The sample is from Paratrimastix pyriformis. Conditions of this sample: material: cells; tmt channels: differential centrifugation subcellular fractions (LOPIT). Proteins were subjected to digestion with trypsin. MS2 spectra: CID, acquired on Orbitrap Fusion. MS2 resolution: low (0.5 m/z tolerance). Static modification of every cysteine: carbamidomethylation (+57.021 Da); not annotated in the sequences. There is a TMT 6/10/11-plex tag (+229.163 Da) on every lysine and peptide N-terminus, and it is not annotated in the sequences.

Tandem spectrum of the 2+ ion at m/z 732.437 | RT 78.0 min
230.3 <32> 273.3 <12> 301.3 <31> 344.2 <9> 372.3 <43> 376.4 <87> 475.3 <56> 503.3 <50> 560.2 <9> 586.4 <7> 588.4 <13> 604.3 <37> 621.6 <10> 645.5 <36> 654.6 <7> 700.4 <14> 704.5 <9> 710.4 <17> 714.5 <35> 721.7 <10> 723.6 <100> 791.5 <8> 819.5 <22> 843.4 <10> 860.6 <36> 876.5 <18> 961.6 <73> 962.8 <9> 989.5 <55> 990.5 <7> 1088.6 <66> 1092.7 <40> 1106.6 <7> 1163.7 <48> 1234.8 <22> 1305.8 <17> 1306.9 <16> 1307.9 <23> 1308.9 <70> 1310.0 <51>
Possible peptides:
#1 AAMTQSGLVK [99%]
PTMs: only the fixed ones
Calculated mass: 1462.8583 Da
Explained intensity: 74%
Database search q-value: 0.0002
Protein's organism: Paratrimastix pyriformis
Precursor neutral mass: 1462.859 Da
Marked peaks: 273.3 a1, 301.3 b1, 344.2 a2, 372.3 b2, 376.4 y1, 475.3 y2 or a3, 503.3 b3, 586.4 b4-H2O, 588.4 y3, 604.3 b4, 645.5 y4, 704.5 a5, 714.5 b5-H2O or y5-H2O, 723.6 precursor-H2O^2, 791.5 a6, 819.5 b6, 860.6 y6, 876.5 b7, 961.6 y7, 962.8 y7+i, 989.5 b8, 990.5 b8+i, 1088.6 b9, 1092.7 y8, 1163.7 y9